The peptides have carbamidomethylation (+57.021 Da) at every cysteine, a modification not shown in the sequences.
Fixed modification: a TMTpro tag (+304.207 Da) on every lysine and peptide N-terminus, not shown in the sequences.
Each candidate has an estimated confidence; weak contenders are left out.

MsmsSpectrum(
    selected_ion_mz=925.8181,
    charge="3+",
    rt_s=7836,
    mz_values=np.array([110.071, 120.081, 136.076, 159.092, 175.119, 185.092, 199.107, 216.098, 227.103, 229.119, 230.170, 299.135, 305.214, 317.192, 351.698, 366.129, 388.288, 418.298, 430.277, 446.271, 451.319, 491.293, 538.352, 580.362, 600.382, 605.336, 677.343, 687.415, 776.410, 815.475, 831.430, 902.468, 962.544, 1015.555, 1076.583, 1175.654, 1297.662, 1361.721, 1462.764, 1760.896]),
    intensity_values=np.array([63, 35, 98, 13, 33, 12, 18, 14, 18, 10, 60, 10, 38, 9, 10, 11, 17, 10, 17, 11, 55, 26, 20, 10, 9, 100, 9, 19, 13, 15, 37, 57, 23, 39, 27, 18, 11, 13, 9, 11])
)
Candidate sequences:
- WNPEALPSNTGEVNFQSGIIAAR (prob. 99%)
Elemental formula: C117[13C]7H192N32[15N]2O38
Matched intensity: 61%
Bonds covered: 16 of 22
From protein: Glycogen debranching enzyme (AGL, P35573)
Position in protein: 680-702
Organism: Homo sapiens
Residues whose order the peaks leave open: P3-E4, P7-N9, G11-E12, G18-I19
Peak identities:
immonium F 120.081
immonium W 159.092
y1 175.119
PS internal 185.092
PE-CO internal 199.107
NT internal 216.098
PE internal 227.103
EV internal 229.119
PSN internal 299.135
intact tag 305.214
y3 317.192
y4 430.277
b1 491.293
y6 600.382
b2 605.336
y7 687.415
y8 815.475
b4 831.430
b5 902.468
y9 962.544
b6 1015.555
y10 1076.583
y11 1175.654
y13 1361.721
y14 1462.764
y17 1760.896

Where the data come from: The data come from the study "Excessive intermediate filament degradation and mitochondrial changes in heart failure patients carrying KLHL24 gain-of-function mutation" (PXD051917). Sample origin: Homo sapiens. Cleavage enzyme: trypsin. Precursors were fragmented using HCD; instrument: Orbitrap Exploris 480.